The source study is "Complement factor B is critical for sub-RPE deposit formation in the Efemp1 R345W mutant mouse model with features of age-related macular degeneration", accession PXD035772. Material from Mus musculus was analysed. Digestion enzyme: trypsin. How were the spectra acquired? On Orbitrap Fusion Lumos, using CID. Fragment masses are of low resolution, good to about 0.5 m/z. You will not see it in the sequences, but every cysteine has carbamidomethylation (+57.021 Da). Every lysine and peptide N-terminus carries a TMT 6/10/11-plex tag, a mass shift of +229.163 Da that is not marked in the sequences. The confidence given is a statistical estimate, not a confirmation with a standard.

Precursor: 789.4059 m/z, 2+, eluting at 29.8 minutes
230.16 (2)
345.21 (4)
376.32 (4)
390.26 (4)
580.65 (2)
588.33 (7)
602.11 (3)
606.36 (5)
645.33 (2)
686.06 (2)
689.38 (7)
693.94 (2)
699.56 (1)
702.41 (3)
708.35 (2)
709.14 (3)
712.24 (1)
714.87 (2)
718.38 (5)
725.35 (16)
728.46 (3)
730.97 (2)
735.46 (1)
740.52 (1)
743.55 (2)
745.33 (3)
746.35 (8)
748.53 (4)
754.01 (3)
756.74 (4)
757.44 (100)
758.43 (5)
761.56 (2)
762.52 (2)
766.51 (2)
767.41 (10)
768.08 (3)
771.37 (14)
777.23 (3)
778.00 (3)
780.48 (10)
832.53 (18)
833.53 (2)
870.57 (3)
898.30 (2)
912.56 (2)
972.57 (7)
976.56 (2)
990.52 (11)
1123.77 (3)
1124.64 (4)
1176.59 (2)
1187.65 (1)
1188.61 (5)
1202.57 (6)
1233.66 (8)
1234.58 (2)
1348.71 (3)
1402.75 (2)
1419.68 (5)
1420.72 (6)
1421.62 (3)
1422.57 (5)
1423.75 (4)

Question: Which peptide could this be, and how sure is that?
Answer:
1. DGGEGTPETEK, 99%

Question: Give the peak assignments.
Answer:
345.21: b1
376.32: y1
588.33: b4
606.36: y3
645.33: b5
728.46: b6-H2O
735.46: y4
746.35: b6
780.48: precursor-H2O++
832.53: y5
833.53: y5 M+1
990.52: y7
1202.57: b10
1233.66: y10
1234.58: y10 M+1

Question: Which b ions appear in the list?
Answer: b1, b4, b5, b6 and b10.